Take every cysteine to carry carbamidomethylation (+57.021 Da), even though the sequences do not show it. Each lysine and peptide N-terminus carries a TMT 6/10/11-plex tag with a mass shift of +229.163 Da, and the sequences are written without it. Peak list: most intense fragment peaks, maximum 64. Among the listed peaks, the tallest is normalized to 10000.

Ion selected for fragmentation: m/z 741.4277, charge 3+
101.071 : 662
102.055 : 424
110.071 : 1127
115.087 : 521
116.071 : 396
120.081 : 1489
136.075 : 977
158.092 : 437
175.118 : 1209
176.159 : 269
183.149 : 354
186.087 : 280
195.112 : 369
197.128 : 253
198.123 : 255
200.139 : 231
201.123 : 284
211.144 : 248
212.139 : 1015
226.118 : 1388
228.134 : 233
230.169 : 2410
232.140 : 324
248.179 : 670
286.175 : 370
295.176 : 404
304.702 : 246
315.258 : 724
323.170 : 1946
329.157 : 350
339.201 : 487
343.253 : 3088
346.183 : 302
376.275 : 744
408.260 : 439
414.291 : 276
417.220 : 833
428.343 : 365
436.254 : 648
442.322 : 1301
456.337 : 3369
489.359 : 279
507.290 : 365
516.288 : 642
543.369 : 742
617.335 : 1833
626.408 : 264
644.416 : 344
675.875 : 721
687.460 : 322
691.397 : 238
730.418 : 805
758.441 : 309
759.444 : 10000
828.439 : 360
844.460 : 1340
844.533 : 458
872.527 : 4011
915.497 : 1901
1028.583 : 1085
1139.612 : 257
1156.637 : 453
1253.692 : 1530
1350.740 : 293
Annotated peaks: 175.118 is y1; 232.140 is y2; 346.183 is y3; 417.220 is y4; 516.288 is y5; 617.335 is y6; 730.418 is y7; 844.460 is y8; 915.497 is y9; 1028.583 is y10; 1156.637 is y11; 1253.692 is y12; 1350.740 is y13; 675.875 is y13++; 343.253 is b1; 442.322 is b2; 543.369 is b3; 644.416 is b4; 759.444 is b5; 872.527 is b6; 158.092 is y1-NH3; 329.157 is y3-NH3; 1139.612 is y11-NH3; 626.408 is b4-H2O; 315.258 is a1; 844.533 is a6; 183.149 is LP-CO internal; 186.087 is AN internal; 195.112 is PP internal; 198.123 is PQ-CO internal; 200.139 is NL-CO internal; 201.123 is VT internal; 211.144 is LP internal; 226.118 is PQ internal; 228.134 is NL internal; 323.170 is PPQ internal; 339.201 is PQL internal; 436.254 is LPPQ internal; 507.290 is PPQLA internal; 101.071 is immonium Q; 230.169 is cleaved tag
Suggested sequence: LVTTDLPPQLANLTVANGR (0.99)
Matched intensity: 75%; Bonds covered: 18 of 18; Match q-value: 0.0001; Precursor neutral mass: 2221.261 Da

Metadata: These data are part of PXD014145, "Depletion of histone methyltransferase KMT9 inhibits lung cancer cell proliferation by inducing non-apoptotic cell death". The sample under study is from Homo sapiens. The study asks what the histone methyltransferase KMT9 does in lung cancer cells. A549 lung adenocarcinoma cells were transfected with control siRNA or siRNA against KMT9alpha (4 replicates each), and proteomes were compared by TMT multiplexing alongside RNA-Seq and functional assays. Experimental condition: strain: A549; material: cells; time: 3 days after transfection; medium: DMEM with 10% fetal calf serum; mixed conditions: siControl and siKMT9alpha knock-down, 4 replicates each. The sample was digested using trypsin. Setup: Q Exactive, HCD.